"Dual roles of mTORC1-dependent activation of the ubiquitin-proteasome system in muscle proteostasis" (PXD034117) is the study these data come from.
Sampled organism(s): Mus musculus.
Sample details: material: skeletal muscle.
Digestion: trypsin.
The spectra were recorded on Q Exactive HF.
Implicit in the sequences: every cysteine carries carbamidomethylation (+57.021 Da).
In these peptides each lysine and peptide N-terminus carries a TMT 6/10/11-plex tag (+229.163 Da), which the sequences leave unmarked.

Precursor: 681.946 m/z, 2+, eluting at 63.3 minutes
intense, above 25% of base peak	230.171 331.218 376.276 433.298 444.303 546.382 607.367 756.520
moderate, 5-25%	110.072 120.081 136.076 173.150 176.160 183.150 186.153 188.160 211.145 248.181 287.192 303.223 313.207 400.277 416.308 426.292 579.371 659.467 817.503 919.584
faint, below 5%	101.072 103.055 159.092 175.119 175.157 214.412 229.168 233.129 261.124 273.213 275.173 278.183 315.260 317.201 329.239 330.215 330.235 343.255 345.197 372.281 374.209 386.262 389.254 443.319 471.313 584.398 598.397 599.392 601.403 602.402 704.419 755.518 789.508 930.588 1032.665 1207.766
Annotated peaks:
- 376.276: y1 +K
- 433.298: y2 +G
- 546.382: y3 +I
- 659.467: y4 +I
- 330.235: y4(2+)
- 756.520: y5 +P
- 919.584: y6 +Y
- 1032.665: y7 +L
- 331.218: b1 +T
- 444.303: b2 +L
- 607.367: b3 +Y
- 704.419: b4 +P
- 817.503: b5 +I
- 930.588: b6 +I
- 426.292: b2-18
- 303.223: a1
- 416.308: a2
- 579.371: a3
- 789.508: a5
- 183.150: int. PI-28
- 211.145: int. PI
- 233.129: int. YP-28
- 261.124: int. YP
- 374.209: int. LYP
- 136.076: Imm-Y
- 230.171: cleaved tag
Possible peptides: {"TLYPIIGK": 0.99}
Mods: only the fixed ones | Chemical formula: C60[13C]8H113N11[15N]2O15 | Calculated monoisotopic mass: 1361.8688 Da | Share of listed intensity explained: 75% | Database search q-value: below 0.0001 | From protein: ATP-binding cassette sub-family D member 2 (Abcd2, Q61285) | Protein's organism: Mus musculus | Stretches of unproven order: none